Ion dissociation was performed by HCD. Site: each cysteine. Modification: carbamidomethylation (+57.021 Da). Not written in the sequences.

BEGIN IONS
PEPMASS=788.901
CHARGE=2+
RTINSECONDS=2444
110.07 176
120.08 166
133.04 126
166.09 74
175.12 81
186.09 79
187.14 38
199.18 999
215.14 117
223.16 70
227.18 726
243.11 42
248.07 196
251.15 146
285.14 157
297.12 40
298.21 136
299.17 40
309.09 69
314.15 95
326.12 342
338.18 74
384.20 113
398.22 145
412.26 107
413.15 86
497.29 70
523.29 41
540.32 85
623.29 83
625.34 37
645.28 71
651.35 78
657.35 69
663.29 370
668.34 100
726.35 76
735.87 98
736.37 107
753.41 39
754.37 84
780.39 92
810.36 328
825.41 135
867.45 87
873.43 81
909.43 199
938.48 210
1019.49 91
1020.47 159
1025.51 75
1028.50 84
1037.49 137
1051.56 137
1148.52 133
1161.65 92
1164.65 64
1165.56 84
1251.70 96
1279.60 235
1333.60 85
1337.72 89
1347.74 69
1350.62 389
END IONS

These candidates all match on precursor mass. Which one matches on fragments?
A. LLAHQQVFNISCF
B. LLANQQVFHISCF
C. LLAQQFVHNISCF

Chosen: B (LLANQQVFHISCF). Count of matched b and y ions: 10 for A, 16 for B and 10 for C.

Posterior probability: 0.99
Ions assigned: 166.09 [y1] | 326.12 [y2] | 413.15 [y3] | 663.29 [y5] | 810.36 [y6] | 909.43 [y7] | 1037.49 [y8] | 1165.56 [y9] | 1279.60 [y10] | 1350.62 [y11] | 227.18 [b2] | 298.21 [b3] | 412.26 [b4] | 540.32 [b5] | 1051.56 [b9] | 1164.65 [b10] | 645.28 [y5-H2O] | 1019.49 [y8-H2O] | 1020.47 [y8-NH3] | 1148.52 [y9-NH3] | 1333.60 [y11-NH3] | 523.29 [b5-NH3] | 651.35 [b6-NH3] | 199.18 [a2] | 780.39 [parent-NH3^2] | 186.09 [int. AN] | 223.16 [int. HI-CO] | 243.11 [int. NQ] | 248.07 [int. SC] | 251.15 [int. HI] | 285.14 [int. FH] | 299.17 [int. LAN] | 314.15 [int. ANQ] | 338.18 [int. HIS] | 384.20 [int. VFH] | 398.22 [int. FHI] | 497.29 [int. VFHI] | 110.07 [immonium H] | 120.08 [immonium F] | 133.04 [immonium C(cam)]